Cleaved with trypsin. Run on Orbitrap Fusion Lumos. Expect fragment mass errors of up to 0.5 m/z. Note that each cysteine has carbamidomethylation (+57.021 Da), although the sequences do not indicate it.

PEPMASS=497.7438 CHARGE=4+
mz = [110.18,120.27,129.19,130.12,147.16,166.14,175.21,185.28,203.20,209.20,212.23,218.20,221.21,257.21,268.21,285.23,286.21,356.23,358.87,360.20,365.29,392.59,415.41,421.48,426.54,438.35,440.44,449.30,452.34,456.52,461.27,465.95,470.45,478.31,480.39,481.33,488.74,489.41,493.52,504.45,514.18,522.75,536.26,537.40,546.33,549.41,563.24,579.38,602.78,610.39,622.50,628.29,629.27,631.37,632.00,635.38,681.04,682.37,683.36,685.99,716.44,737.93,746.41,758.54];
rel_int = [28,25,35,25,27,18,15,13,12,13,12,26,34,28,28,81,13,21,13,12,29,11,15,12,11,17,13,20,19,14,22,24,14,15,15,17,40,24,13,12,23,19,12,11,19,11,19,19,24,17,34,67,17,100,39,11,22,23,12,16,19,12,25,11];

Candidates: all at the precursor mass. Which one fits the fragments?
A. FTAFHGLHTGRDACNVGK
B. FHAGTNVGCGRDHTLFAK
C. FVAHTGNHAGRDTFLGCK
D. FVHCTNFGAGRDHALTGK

Answer: B, FHAGTNVGCGRDHTLFAK.

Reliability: 0.99
Assignments: immonium H at 110.18, y_1-H2O at 129.19, y_1 at 147.16, y_2 at 218.20, a_2 at 257.21, b_2 at 285.23, b_3 at 356.23, y_3 at 365.29, y_4 at 478.31, b_5 at 514.18, y_9++ at 522.75, y_5 at 579.38, y_10++ at 602.78, y_11-H2O++ at 622.50, b_6 at 628.29, b_6 isotope at 629.27, y_11++ at 631.37, y_12++ at 681.04, y_6 at 716.44, y_13++ at 737.93